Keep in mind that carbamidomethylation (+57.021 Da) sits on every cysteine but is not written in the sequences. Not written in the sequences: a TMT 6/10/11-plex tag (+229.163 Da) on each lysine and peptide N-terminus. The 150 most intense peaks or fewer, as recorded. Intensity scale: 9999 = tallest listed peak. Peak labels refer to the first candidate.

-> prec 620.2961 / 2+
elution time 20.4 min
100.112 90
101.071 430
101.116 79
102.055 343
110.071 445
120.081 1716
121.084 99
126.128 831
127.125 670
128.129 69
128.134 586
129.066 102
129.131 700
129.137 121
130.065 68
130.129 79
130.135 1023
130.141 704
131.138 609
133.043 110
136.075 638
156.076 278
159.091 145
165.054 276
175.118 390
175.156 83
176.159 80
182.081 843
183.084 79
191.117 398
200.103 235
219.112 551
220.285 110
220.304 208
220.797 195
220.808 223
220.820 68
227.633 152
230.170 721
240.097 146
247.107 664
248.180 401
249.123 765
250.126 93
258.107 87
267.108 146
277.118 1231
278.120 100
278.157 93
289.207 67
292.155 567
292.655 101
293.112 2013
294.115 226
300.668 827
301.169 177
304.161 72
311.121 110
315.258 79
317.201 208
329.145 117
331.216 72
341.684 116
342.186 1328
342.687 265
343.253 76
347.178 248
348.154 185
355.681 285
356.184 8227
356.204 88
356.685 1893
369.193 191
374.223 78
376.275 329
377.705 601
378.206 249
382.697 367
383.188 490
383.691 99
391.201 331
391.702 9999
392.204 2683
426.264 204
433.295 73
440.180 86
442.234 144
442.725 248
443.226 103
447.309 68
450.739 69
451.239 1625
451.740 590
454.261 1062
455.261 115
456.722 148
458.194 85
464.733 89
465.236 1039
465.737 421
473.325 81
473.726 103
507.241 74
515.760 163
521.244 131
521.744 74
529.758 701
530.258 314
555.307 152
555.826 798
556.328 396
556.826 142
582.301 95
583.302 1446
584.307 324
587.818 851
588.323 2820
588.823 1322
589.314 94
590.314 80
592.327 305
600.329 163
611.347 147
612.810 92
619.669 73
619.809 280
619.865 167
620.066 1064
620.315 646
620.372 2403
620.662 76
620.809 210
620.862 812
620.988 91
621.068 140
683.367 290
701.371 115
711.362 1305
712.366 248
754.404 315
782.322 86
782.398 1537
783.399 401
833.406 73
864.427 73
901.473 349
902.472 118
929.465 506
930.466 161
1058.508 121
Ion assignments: 182.08: y1 +Y, 311.12: y2 +E, 458.19: y3 +F, 317.20: b1 +S, 454.26: b2 +H, 583.30: b3 +E, 711.36: b4 +Q, 356.18: b4++, 782.40: b5 +A, 391.70: b5++, 929.47: b6 +F, 465.24: b6++, 1058.51: b7 +E, 529.76: b7++, 293.11: y2-H2O, 440.18: y3-H2O, 347.18: b4-H2O++, 382.70: b5-H2O++, 383.19: b5-NH3++, 456.72: b6-NH3++, 521.24: b7-NH3++, 289.21: a1, 426.26: a2, 555.31: a3, 683.37: a4, 754.40: a5, 901.47: a6, 191.12: int AF-CO, 200.10: int QA, 219.11: int AF, 240.10: int EQ-H2O, 249.12: int FE-CO, 258.11: int EQ, 267.11: int HE, 277.12: int FE, 329.15: int EQA, 348.15: int AFE, 101.07: imm. Q, 102.06: imm. E, 110.07: imm. H, 120.08: imm. F, 136.08: imm. Y, 230.17: whole tag, 126.13: reporter ion, 127.13: reporter ion, 128.13: reporter ion, 128.13: reporter ion, 129.13: reporter ion, 129.14: reporter ion, 130.13: reporter ion, 130.14: reporter ion, 130.14: reporter ion, 131.14: reporter ion, 121.08: imm. F isotope, 183.08: y1 isotope, 250.13: int FE-CO isotope, 278.12: int FE isotope, 294.12: y2-H2O isotope, 356.69: b4++ isotope, 383.69: b5-NH3++ isotope, 392.20: b5++ isotope, 455.26: b2 isotope, 465.74: b6++ isotope, 521.74: b7-NH3++ isotope, 530.26: b7++ isotope, 584.31: b3 isotope, 712.37: b4 isotope, 783.40: b5 isotope, 902.47: a6 isotope, 930.47: b6 isotope
Interpretation: SHEQAFEY
Match probability: 99%
PTMs: only the fixed ones; Calculated monoisotopic mass: 1238.5771 Da; Share of listed intensity explained: 67%; Cleavages seen: 7 of 7; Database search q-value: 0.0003; Source protein: Enolase (eno, A0A6P1ZJP1); Protein positions: 214-221; Organism: Oceanidesulfovibrio marinus; Observed mass: 1238.578 Da; Specificity: one end was not made by the enzyme

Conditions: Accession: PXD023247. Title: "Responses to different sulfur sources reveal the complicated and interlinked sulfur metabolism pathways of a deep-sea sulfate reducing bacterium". The sample was prepared from Oceanidesulfovibrio marinus. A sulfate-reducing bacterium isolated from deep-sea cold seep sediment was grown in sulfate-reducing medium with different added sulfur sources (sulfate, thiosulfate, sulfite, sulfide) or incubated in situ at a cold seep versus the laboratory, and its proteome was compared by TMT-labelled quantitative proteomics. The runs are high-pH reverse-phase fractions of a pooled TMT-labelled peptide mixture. Digestion: trypsin. Instrument and fragmentation method: Q Exactive Plus, HCD.